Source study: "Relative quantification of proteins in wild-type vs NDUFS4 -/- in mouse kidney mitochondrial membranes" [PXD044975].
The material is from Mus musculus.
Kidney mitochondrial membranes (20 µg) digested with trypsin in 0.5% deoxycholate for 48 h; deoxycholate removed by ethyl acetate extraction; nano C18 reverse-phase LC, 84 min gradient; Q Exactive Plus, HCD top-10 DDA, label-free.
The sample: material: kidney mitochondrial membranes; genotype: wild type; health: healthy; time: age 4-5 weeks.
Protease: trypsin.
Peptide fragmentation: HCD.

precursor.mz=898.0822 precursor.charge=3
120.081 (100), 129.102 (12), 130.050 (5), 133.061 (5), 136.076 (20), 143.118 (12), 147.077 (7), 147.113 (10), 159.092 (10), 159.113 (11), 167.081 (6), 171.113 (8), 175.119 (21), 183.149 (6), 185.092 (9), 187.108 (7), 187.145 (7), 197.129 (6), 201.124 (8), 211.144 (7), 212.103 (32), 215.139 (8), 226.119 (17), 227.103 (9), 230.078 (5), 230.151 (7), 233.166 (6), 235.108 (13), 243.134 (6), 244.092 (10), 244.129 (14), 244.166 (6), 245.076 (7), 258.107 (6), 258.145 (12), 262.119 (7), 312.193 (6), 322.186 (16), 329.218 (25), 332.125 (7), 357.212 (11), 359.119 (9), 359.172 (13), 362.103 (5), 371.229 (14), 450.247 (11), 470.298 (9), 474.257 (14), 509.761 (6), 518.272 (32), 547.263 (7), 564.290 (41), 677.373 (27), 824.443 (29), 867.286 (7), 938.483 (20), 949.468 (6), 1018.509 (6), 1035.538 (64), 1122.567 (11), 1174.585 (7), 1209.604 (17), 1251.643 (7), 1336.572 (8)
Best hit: VSGILFNDEMDDFSSPNFINQFR
Match confidence: 0.99
Formula: C120H174N30O39S
Precursor error: -1.0 ppm
Intensity explained: 75%
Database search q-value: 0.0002
Protein: Glutathione hydrolase 1 proenzyme (Ggt1, Q60928)
Organism: Mus musculus
Observed mass: 2691.225 Da
Order taken from the database: V1-S2, F6-D12
What each peak is:
immonium F: 120.081
int(GI-CO): 143.118
a_2: 159.113
int(SP-H2O): 167.081
int(GI): 171.113
y_1: 175.119
int(SP): 185.092
b_2: 187.108
int(PN): 212.103
b_3-H2O: 226.119
int(ND): 230.078
int(FS): 235.108
b_3: 244.129
int(DE): 245.076
int(SGI): 258.145
int(FN): 262.119
y_2: 322.186
a_4: 329.218
b_4: 357.212
int(NDE): 359.119
int(PNF): 359.172
int(MDD): 362.103
int(SGIL): 371.229
y_3: 450.247
b_5: 470.298
y_8-NH3++: 509.761
y_8++: 518.272
y_4-NH3: 547.263
y_4: 564.290
y_5: 677.373
y_6: 824.443
y_7: 938.483
y_8-NH3: 1018.509
y_8: 1035.538
y_9: 1122.567
y_10: 1209.604
b_12: 1336.572